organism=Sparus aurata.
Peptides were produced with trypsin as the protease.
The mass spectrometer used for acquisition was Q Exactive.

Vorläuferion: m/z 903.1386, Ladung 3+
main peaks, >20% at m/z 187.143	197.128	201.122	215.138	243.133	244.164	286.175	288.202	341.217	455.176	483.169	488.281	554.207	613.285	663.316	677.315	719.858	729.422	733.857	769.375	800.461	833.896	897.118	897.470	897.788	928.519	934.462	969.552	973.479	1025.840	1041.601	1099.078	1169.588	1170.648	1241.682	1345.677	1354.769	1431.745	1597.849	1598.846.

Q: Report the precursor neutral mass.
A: The expression (m/z − 1.00728) × 3 evaluates to 2706.394 Da.

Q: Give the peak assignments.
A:
215.138: int. LE-CO
243.133: int. LE
288.202: y2
488.281: y4
613.285: b11(2+)
677.315: b12(2+)
729.422: y6
733.857: b13(2+)
769.375: b14(2+)
800.461: y7
833.896: b15(2+)
928.519: y8
973.479: b9
1041.601: y9
1170.648: y10
1241.682: y11
1354.769: y12
1597.849: y14
1598.846: y14+i

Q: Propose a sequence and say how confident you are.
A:
  KLEGDSTELHDQIAELQAQIAELR: 99%

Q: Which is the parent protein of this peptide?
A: Myosin-9 (MYH9, A0A671YDP7), residues 1078 to 1101.

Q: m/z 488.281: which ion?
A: Peak at m/z 488.281, assigned y4: the last 4 residues (AELR), charge 1+.